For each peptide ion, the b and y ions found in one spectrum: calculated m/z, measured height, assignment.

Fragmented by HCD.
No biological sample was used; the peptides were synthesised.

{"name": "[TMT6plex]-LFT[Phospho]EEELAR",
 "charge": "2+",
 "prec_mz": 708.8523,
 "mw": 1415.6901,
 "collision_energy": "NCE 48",
 "mz": [175.1190, 246.1561, 343.2543, 359.2401, 488.2827, 490.3227, 617.3253, 671.3367, 746.3679],
 "intensity": [100, 16, 64, 30, 19, 25, 16, 2, 6],
 "annotation": ["y1", "y2", "b1", "y3", "y4", "b2", "y5", "b3", "y6"]}

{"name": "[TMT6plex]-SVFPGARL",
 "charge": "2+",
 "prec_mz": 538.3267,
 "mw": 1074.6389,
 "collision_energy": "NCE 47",
 "mz": [132.1019, 288.2030, 317.2022, 359.2401, 380.2292, 416.2707, 472.7794, 513.3143, 563.3391, 660.3828, 717.4133, 759.4512],
 "intensity": [4, 6, 70, 1, 1, 100, 3, 16, 76, 9, 20, 4],
 "annotation": ["y1", "y2", "b1", "y3", "y7^2", "b2", "b7^2", "y5", "b3", "y6", "b5", "y7"]}

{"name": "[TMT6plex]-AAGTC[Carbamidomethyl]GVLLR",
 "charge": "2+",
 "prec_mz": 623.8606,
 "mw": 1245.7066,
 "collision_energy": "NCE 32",
 "mz": [175.1190, 288.2030, 301.2073, 372.2444, 401.2871, 409.7313, 429.2659, 500.3555, 530.3136, 557.3770, 690.3442, 717.4076, 747.3657, 818.4553, 846.4341, 875.4767, 946.5139, 959.5182, 1072.6022],
 "intensity": [100, 8, 52, 28, 6, 10, 8, 2, 11, 9, 11, 8, 53, 23, 88, 33, 60, 65, 38],
 "annotation": ["y1", "y2", "b1", "b2", "y3", "y7^2", "b3", "y4", "b4", "y5", "b5", "y6", "b6", "y7", "b7", "y8", "y9", "b8", "b9"]}

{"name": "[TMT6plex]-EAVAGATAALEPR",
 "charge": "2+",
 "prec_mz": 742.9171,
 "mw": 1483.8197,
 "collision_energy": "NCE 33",
 "mz": [175.1190, 272.1717, 359.2128, 401.2143, 430.2499, 514.2984, 529.3184, 585.3355, 600.3555, 656.3726, 657.3769, 728.4140, 757.4203, 828.4574, 829.4617, 885.4789, 900.4988, 956.5160, 971.5359, 1055.5844, 1084.6200, 1126.6215, 1213.6626],
 "intensity": [7, 100, 27, 2, 27, 2, 27, 2, 16, 3, 8, 12, 4, 3, 9, 15, 8, 22, 17, 11, 9, 17, 28],
 "annotation": ["y1", "y2", "b1", "y3", "b2", "y4", "b3", "y5", "b4", "y6", "b5", "b6", "y7", "y8", "b7", "y9", "b8", "y10", "b9", "y11", "b10", "y12", "b11"]}

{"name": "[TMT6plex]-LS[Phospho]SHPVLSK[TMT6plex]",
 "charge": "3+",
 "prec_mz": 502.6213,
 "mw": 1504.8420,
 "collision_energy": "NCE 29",
 "mz": [343.2543, 367.6754, 376.2757, 386.7601, 416.2018, 463.3078, 465.7360, 498.8056, 510.2526, 522.2780, 576.3918, 675.4603, 734.3436, 772.5130],
 "intensity": [2, 31, 20, 90, 6, 60, 38, 8, 4, 14, 100, 15, 29, 27],
 "annotation": ["b1", "b4^2", "y1", "y5^2", "b5^2", "y2", "b6^2", "y7^2", "b2", "b7^2", "y3", "y4", "b4", "y5"]}

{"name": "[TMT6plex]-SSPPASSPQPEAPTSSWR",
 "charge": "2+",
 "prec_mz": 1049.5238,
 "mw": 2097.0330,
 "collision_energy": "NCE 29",
 "mz": [175.1190, 317.2022, 404.2343, 669.3769, 733.3628, 756.4089, 804.3999, 843.4410, 847.9103, 1030.4952, 1068.5522, 1255.6066, 1294.6477, 1342.6385, 1365.6848, 1429.6707, 1597.7605, 1694.8132],
 "intensity": [43, 43, 100, 14, 29, 29, 57, 71, 71, 57, 57, 71, 14, 29, 29, 29, 29, 57],
 "annotation": ["y1", "b1", "b2", "b5", "y6", "b6", "y7", "b7", "y16^2", "y9", "b9", "y11", "b11", "y12", "b12", "y13", "y15", "y16"]}

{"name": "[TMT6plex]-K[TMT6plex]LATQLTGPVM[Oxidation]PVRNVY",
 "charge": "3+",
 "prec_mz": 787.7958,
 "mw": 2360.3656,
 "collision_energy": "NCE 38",
 "mz": [182.0812, 294.2177, 350.7597, 386.2783, 436.8021, 500.8314, 545.7893, 551.2936, 557.3734, 587.4281, 607.8973, 636.4080, 650.3621, 684.9344, 700.5121, 734.4686, 745.3952, 747.4148, 771.5493, 807.9863, 872.5970, 894.4502, 993.5186, 1000.6555, 1090.5714, 1113.7396, 1147.5929, 1214.7872, 1248.6405, 1271.8087],
 "intensity": [4, 11, 16, 30, 30, 100, 2, 5, 36, 11, 24, 29, 2, 3, 5, 8, 13, 29, 7, 1, 7, 4, 1, 11, 2, 4, 3, 3, 3, 3],
 "annotation": ["y1", "b1^2", "b2^2", "b3^2", "b4^2", "b5^2", "y9^2", "y4", "b6^2", "b1", "b7^2", "b8^2", "y5", "b9^2", "b2", "b10^2", "y13^2", "y6", "b3", "b11^2", "b4", "y7", "y8", "b5", "y9", "b6", "y10", "b7", "y11", "b8"]}

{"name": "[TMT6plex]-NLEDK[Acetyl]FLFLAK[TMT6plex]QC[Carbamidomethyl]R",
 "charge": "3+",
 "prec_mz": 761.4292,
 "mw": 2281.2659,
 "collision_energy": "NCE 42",
 "mz": [175.1190, 335.1496, 344.2131, 410.7367, 436.2398, 446.2552, 457.2972, 463.2082, 502.7973, 509.7740, 576.3315, 586.3398, 632.8735, 701.3668, 706.4077, 791.4604, 820.4661, 848.9739, 871.4723, 891.5032, 913.4952, 970.0373, 1004.5873, 1018.5406, 1054.5844, 1131.6248, 1151.6556, 1264.7397, 1278.6931, 1411.8081],
 "intensity": [44, 14, 79, 5, 13, 5, 31, 17, 13, 6, 14, 36, 11, 100, 6, 20, 14, 6, 75, 34, 4, 4, 29, 46, 7, 19, 33, 19, 7, 9],
 "annotation": ["y1", "y2", "b1", "y4^2", "b5^2", "y5^2", "b2", "y3", "y6^2", "b6^2", "y7^2", "b3", "y8^2", "b4", "y9^2", "y10^2", "y4", "y11^2", "b5", "y5", "y12^2", "y13^2", "y6", "b6", "b13^2", "b7", "y7", "y8", "b8", "y9"]}

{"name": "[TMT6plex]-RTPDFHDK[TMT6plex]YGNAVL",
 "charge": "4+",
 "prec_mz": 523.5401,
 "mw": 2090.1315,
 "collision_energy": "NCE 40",
 "mz": [132.1019, 193.6393, 231.1703, 244.1631, 328.5135, 350.2030, 366.8558, 386.2713, 423.7372, 485.9418, 492.2667, 540.2963, 549.7802, 559.3034, 597.3177, 620.9968, 699.3987, 802.9172, 846.4671, 895.4730],
 "intensity": [9, 1, 4, 2, 3, 39, 9, 1, 5, 14, 9, 6, 18, 17, 100, 17, 8, 1, 2, 2],
 "annotation": ["y1", "b1^2", "y2", "b2^2", "b6^3", "b4^2", "b7^3", "b1", "b5^2", "b8^3", "b6^2", "b9^3", "b7^2", "b10^3", "b11^3", "b12^3", "b4", "y12^2", "b5", "b11^2"]}

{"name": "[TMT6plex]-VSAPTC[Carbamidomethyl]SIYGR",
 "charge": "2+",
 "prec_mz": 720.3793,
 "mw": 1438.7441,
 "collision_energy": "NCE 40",
 "mz": [175.1190, 232.1404, 329.2386, 378.1789, 395.2037, 416.2707, 487.3078, 508.2878, 595.3198, 685.4082, 755.3505, 845.4388, 856.3982, 932.4709, 953.4509, 1024.4880, 1045.5549, 1111.5200, 1265.6398],
 "intensity": [100, 11, 68, 29, 16, 71, 82, 7, 12, 16, 8, 13, 7, 34, 38, 14, 6, 41, 12],
 "annotation": ["y1", "y2", "b1", "y6^2", "y3", "b2", "b3", "y4", "y5", "b5", "y6", "b6", "y7", "b7", "y8", "y9", "b8", "y10", "b10"]}

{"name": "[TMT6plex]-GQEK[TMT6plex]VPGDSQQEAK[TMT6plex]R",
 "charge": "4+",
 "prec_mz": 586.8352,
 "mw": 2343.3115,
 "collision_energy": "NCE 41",
 "mz": [175.1190, 266.6920, 287.1917, 302.2106, 366.7319, 415.2502, 430.7612, 451.2790, 494.7905, 500.8132, 532.3768, 538.3065, 544.2928, 577.8503, 595.8200, 601.0159, 603.4139, 624.3307, 635.3638, 644.0302, 672.8571, 678.8798, 686.7163, 722.3913, 724.0739, 732.4565, 742.9091, 806.9384, 860.5151, 871.4597, 906.9783, 1000.6191, 1075.6057, 1247.6542, 1344.7069, 1443.7753],
 "intensity": [31, 2, 8, 22, 3, 12, 4, 58, 3, 76, 1, 100, 22, 8, 5, 9, 6, 8, 72, 2, 73, 14, 3, 8, 32, 4, 13, 7, 4, 5, 3, 5, 7, 3, 23, 2],
 "annotation": ["y1", "y2^2", "b1", "y3^2", "y4^2", "b2", "y5^2", "b4^2", "y6^2", "b5^2", "y2", "y7^2", "b3", "b7^2", "y8^2", "y12^3", "y3", "y9^2", "b8^2", "y13^3", "y10^2", "b9^2", "y14^3", "y11^2", "b14^3", "y4", "b10^2", "b11^2", "y5", "b12^2", "b13^2", "b5", "y7", "y9", "y10", "y11"]}

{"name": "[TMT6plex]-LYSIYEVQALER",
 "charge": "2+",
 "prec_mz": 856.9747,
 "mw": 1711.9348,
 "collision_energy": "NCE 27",
 "mz": [175.1190, 304.1616, 343.2543, 417.2456, 488.2827, 506.3176, 593.3496, 616.3413, 706.4337, 715.4097, 844.4523, 869.4970, 998.5396, 1007.5156, 1097.6080, 1120.5997, 1207.6317, 1225.6666, 1296.7037, 1370.6951, 1409.7878, 1538.8303],
 "intensity": [57, 8, 100, 4, 8, 43, 23, 11, 34, 32, 17, 17, 29, 31, 17, 9, 26, 8, 7, 39, 5, 8],
 "annotation": ["y1", "y2", "b1", "y3", "y4", "b2", "b3", "y5", "b4", "y6", "y7", "b5", "b6", "y8", "b7", "y9", "y10", "b8", "b9", "y11", "b10", "b11"]}

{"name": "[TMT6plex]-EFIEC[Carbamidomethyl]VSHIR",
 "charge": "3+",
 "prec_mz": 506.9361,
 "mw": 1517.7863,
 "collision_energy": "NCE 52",
 "mz": [175.1190, 213.1346, 288.2030, 359.2128, 425.2619, 506.2812, 512.2939, 611.3624, 619.3653, 748.4079, 771.3930],
 "intensity": [27, 6, 12, 100, 6, 72, 18, 5, 16, 6, 2],
 "annotation": ["y1", "y3^2", "y2", "b1", "y3", "b2", "y4", "y5", "b3", "b4", "y6"]}

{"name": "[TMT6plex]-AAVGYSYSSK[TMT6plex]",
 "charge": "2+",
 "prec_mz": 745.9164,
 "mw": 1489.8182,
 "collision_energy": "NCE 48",
 "mz": [301.2073, 372.2444, 376.2757, 463.3078, 471.3128, 528.3343, 550.3398, 691.3976, 713.4031, 778.4297, 800.4351, 1020.5200],
 "intensity": [100, 91, 15, 12, 23, 26, 10, 8, 4, 6, 3, 2],
 "annotation": ["b1", "b2", "y1", "y2", "b3", "b4", "y3", "b5", "y4", "b6", "y5", "y7"]}